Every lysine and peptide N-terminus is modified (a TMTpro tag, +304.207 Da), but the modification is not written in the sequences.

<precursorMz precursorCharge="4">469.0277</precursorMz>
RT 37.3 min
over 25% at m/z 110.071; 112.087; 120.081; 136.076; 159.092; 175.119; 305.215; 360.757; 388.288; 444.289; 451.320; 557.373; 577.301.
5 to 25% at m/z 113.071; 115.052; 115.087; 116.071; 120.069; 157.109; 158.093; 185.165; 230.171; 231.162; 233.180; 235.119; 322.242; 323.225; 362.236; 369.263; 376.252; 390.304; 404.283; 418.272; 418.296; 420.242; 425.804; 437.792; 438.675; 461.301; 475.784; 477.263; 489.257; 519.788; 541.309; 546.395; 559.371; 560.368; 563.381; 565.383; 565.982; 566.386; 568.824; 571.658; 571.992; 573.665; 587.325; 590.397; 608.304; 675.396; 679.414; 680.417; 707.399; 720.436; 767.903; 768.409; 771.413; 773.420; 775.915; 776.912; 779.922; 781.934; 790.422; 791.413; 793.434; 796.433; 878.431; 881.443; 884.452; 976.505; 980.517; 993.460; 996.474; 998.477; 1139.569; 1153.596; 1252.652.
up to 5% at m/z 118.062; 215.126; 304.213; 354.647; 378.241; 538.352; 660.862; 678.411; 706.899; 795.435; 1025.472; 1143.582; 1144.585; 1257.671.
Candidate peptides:
#1 RLYWDDLKR - confident, 99%
Formula: C74[13C]14H139N19[15N]4O21; Monoisotopic mass: 1872.0867 Da; Precursor mass error: -2.7 ppm; Matched intensity: 37%; Organism: Homo sapiens; Observed mass: 1872.082 Da; Stretches of unproven order: L2-Y3
Fragment ions: 112.09 immonium R-17, 136.08 immonium Y, 157.11 y1-18, 158.09 y1-17, 159.09 immonium W, 175.12 y1, 231.16 b1^2, 304.21 y2^2, 305.22 cleaved tag, 360.76 y3^2, 418.27 y4^2, 475.78 y5^2, 519.79 b5^2, 557.37 b2-17, 568.82 y6^2, 577.30 b6^2, 590.40 y2-17, 706.90 y8^2, 707.40 y8^2 iso1, 720.44 b3-17, 1153.60 b6

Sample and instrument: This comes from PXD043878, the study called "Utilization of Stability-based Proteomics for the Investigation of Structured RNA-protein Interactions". Sample from Homo sapiens. Sample details: strain: LNCaP; material: nuclear lysate. Enzyme: trypsin. Which instrument and fragmentation? Orbitrap Exploris 480 and HCD.